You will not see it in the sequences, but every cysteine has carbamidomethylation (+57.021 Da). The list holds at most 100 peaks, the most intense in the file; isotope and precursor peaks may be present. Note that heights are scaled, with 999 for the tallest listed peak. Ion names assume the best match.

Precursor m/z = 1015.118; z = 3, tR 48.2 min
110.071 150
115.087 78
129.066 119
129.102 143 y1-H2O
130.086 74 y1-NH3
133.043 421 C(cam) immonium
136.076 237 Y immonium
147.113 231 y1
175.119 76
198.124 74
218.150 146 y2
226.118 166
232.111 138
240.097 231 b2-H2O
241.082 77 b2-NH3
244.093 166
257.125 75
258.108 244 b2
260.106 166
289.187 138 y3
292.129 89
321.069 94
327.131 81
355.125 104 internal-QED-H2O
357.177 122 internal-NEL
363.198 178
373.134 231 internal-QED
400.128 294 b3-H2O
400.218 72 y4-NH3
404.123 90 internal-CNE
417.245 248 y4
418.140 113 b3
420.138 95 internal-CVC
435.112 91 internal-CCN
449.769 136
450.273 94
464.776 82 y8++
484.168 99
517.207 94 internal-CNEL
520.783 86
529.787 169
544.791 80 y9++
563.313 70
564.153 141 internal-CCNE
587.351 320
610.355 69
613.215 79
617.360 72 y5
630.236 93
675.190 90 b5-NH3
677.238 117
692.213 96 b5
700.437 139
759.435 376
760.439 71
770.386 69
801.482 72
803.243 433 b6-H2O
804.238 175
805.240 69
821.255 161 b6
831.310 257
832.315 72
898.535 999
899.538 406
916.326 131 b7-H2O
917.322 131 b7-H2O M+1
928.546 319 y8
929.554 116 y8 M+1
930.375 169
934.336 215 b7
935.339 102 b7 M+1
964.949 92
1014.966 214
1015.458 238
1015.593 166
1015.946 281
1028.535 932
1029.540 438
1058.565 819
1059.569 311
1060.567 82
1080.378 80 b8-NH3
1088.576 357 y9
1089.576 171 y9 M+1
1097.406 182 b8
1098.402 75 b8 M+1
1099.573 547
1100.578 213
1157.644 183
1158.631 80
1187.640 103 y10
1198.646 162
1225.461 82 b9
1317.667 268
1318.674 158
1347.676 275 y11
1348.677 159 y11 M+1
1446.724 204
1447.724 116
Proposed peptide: EQCCNELYQEDQVCVCPTLK(+72.02)QAAK
Assignment confidence: fair
Measured neutral mass: 3042.332 Da

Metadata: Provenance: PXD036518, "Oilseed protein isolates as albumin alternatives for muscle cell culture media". Experimental condition: organism: Brassica napus; material: rapeseed protein isolate; extract: alkaline extraction, acid precipitation, soluble at pH 7.2, ultrafiltration 3 kDa. The digestion used trypsin. Fragmentation was carried out by HCD, with Orbitrap Exploris 480 as the instrument.